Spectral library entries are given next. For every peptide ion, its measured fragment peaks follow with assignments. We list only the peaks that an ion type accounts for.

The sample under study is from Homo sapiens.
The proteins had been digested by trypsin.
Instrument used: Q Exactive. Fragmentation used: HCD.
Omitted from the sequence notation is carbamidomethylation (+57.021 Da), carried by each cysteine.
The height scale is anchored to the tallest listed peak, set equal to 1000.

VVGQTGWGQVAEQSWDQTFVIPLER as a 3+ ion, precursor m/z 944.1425
120.081 / 198 = imm(F)
159.092 / 270 = imm(W)
171.149 / 97 = a2
175.119 / 176 = y1
183.149 / 61 = internal-IP-CO
186.087 / 59 = internal-GQ
199.144 / 87 = b2
201.087 / 43 = internal-AE
211.144 / 67 = internal-IP
212.103 / 161 = internal-QT-H2O
230.114 / 159 = internal-QT
274.119 / 42 = internal-SW
285.157 / 58 = internal-VGQ
340.189 / 41 = internal-PLE
384.226 / 40 = b4
497.275 / 83 = y4-NH3
514.298 / 1000 = y4
627.384 / 334 = y5
726.451 / 230 = y6
728.368 / 43 = b7
873.520 / 214 = y7
913.452 / 75 = b9
974.569 / 177 = y8
1012.524 / 60 = b10
1083.562 / 45 = b11
1085.590 / 42 = y9-NH3
1102.625 / 84 = y9
1217.654 / 125 = y10
1403.728 / 49 = y11
1490.764 / 43 = y12
Chance of being right: 99%

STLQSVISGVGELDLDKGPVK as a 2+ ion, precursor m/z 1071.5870
129.102 / 248 = y1-H2O
147.113 / 163 = y1
171.076 / 83 = b2-H2O
187.144 / 80 = internal-TL-CO
189.087 / 135 = b2
197.128 / 103 = internal-PV
201.123 / 101 = internal-IS
215.139 / 117 = internal-TL
216.098 / 166 = internal-QS
242.150 / 351 = internal-LQ
284.160 / 474 = b3-H2O
297.156 / 87 = internal-QSV-H2O
302.171 / 99 = b3
311.172 / 92 = internal-LQS-H2O
315.168 / 108 = internal-QSV
329.182 / 104 = internal-LQS
343.196 / 88 = internal-TLQ
400.255 / 420 = y4
412.222 / 102 = b4-H2O
430.231 / 202 = b4
499.250 / 259 = b5-H2O
517.261 / 246 = b5
528.350 / 662 = y5
588.337 / 77 = a6
598.319 / 273 = b6-H2O
616.334 / 200 = b6
643.380 / 176 = y6
707.385 / 78 = y14++
711.404 / 90 = b7-H2O
729.410 / 76 = b7
756.465 / 186 = y7
856.979 / 95 = y17++
871.486 / 129 = y8
984.575 / 168 = y9
1113.611 / 76 = y10
1170.638 / 643 = y11
1269.710 / 159 = y12
1326.727 / 499 = y13
1413.759 / 1000 = y14
1526.843 / 740 = y15
1625.893 / 116 = y16
1626.908 / 148 = y16 13C
1712.946 / 190 = y17
1713.950 / 233 = y17 13C
Chance of being right: 99%